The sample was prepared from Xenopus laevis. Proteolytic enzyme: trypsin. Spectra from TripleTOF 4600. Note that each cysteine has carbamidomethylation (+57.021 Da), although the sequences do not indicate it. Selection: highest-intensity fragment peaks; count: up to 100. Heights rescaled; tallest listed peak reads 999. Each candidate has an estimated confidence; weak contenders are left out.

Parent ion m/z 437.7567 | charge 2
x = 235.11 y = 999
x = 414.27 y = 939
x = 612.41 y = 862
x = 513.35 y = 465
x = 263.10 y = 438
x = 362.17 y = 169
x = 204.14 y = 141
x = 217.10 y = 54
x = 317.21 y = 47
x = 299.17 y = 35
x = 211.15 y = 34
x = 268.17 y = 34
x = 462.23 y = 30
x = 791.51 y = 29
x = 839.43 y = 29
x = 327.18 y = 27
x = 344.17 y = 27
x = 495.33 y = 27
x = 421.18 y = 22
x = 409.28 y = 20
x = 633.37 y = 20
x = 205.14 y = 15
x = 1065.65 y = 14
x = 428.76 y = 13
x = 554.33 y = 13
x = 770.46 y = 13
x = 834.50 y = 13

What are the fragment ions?
| m/z | ion |
|---|---|
| 204.14 | y2 |
| 211.15 | internal PI |
| 235.11 | a2 |
| 263.10 | b2 |
| 362.17 | b3 |
| 409.28 | internal VVPI |
| 414.27 | y4 |
| 428.76 | precursor-H2O^2 |
| 513.35 | y5 |
| 612.41 | y6 |

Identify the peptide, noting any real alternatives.
DFVVPIGK - very strong

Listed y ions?
y2, y4, y5 and y6.